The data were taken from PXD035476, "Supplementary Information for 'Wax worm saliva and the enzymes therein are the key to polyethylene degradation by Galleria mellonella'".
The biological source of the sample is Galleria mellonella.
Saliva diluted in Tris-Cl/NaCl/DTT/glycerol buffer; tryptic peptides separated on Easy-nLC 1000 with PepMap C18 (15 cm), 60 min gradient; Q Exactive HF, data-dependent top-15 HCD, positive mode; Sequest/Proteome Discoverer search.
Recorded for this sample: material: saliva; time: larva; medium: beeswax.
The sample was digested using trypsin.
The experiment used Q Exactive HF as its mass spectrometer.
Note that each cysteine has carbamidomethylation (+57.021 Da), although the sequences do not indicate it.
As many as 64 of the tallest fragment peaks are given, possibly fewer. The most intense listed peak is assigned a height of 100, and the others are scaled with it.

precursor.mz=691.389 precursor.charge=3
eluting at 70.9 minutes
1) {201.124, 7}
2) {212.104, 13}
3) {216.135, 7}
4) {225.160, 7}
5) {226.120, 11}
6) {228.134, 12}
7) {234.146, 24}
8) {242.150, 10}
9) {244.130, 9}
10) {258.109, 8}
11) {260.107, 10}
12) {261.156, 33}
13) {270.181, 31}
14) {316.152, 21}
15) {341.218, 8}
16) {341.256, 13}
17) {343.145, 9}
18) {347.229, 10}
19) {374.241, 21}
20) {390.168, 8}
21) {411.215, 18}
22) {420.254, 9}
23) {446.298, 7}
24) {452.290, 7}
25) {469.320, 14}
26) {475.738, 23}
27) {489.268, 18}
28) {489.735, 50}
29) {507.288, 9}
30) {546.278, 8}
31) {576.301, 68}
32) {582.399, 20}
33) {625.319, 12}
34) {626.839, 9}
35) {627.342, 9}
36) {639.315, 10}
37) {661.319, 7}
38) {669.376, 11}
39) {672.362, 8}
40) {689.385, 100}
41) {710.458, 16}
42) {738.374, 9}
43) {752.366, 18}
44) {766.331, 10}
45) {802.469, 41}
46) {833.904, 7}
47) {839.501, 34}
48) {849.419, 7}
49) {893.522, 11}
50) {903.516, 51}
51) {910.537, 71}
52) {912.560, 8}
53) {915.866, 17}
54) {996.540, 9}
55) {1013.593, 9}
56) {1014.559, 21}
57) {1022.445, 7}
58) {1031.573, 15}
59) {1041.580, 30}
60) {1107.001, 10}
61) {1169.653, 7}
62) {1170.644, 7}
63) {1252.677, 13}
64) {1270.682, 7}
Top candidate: KIVQLQEAMQTILSDLNK [99%]
PTMs: none
Calculated monoisotopic mass: 2071.1347 Da
Matched intensity: 65%
Bonds covered: 14 of 17
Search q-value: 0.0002
From protein: Inter-alpha-trypsin inhibitor heavy chain H4-like isoform X1 (LOC113522488, A0A6J3CFW0)
Location: 353-370
Observed mass: 2071.145 Da
Matched peaks: {"int LS": 201.124, "b2-NH3": 225.160, "int VQ": 228.134, "int QL": 242.150, "y2-NH3": 244.130, "int QE": 258.109, "int MQ": 260.107, "y2": 261.156, "int LSD": 316.152, "int IVQ": 341.218, "b3": 341.256, "y3": 374.241, "b7++": 420.254, "b4-NH3": 452.290, "b4": 469.320, "y4": 489.268, "y9-H2O++": 507.288, "y5": 576.301, "b5": 582.399, "b11-H2O++": 626.839, "b11-H2O++ M+1": 627.342, "y6-NH3": 672.362, "y6": 689.385, "b6": 710.458, "y7": 802.469, "b7": 839.501, "y8": 903.516, "b8": 910.537, "y9-NH3": 1014.559, "y9": 1031.573, "b9": 1041.580, "b11-H2O": 1252.677, "b11": 1270.682}